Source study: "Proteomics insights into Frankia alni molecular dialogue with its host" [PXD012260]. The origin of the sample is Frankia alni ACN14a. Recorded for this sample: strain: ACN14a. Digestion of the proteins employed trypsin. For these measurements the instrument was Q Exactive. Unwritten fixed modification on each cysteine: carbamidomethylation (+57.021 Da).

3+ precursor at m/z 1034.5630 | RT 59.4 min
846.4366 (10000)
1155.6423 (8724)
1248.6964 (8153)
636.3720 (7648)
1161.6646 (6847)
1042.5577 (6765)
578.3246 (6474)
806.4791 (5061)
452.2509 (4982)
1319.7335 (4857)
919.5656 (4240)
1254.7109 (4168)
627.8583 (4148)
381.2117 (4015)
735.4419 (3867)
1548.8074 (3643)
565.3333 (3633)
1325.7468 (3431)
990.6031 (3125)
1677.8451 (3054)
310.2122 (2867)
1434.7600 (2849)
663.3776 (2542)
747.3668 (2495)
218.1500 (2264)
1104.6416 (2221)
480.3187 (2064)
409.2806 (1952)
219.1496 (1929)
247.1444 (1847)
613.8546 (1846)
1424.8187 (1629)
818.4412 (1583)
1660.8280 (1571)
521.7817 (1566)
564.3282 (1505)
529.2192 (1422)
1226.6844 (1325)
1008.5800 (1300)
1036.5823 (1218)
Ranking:
1. VFEEGKGVPVLVAVENDASGNALAVALAYAK - strong
Formula: C140H225N35O44
Precursor error: +7.3 ppm
Source protein: Ketol-acid reductoisomerase (NADP(+)) (ilvC, Q0RDI8)
Ion assignments:
mz,ion
218.1500,y2
219.1496,a2
247.1444,b2
310.2122,internal PVL
381.2117,y3
409.2806,internal VPVL
452.2509,y4
480.3187,internal PVLVA
521.7817,b10^2
565.3333,y5
578.3246,b11^2
627.8583,b12^2
636.3720,y6
663.3776,b13^2
735.4419,y7
747.3668,b7
806.4791,y8
818.4412,a8
846.4366,b8
919.5656,y9
990.6031,y10
1042.5577,b10
1104.6416,y11
1155.6423,b11
1161.6646,y12
1248.6964,y13
1254.7109,b12
1319.7335,y14
1325.7468,b13
1424.8187,b14
1434.7600,y15
1548.8074,y16
1660.8280,y17-NH3
1677.8451,y17